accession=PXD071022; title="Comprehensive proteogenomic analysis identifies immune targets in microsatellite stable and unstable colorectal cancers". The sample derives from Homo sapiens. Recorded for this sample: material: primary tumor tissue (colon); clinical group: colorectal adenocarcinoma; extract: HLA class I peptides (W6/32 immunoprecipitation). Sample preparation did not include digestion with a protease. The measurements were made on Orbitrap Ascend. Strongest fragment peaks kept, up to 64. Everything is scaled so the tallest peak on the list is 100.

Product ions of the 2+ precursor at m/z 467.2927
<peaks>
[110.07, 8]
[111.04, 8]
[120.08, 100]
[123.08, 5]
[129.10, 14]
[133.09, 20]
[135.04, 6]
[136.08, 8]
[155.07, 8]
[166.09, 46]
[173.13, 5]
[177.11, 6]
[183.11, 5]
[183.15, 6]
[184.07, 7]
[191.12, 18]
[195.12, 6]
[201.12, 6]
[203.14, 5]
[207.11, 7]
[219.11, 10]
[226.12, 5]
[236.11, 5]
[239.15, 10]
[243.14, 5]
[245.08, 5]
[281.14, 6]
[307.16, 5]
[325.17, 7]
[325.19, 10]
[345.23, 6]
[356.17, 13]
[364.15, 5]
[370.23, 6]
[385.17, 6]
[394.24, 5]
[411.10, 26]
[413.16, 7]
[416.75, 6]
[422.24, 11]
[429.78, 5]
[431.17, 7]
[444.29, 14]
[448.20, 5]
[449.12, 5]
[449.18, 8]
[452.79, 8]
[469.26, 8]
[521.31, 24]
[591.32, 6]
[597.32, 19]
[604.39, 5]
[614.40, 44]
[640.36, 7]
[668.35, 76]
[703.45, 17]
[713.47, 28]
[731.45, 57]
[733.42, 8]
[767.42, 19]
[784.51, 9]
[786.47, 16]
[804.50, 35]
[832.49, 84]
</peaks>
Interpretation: VPQPVPLIA [90%]
Formula: C45H76N10O11
Precursor error: +1.4 ppm
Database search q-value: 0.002
Protein: Probable helicase senataxin (SETX, Q7Z333)
Organism: Homo sapiens
Stretches of unproven order: V1-Q3, P6-L7, I8-A9
Explained peaks:
203.14,y2
325.19,b3
422.24,b4
521.31,b5
703.45,a7
731.45,b7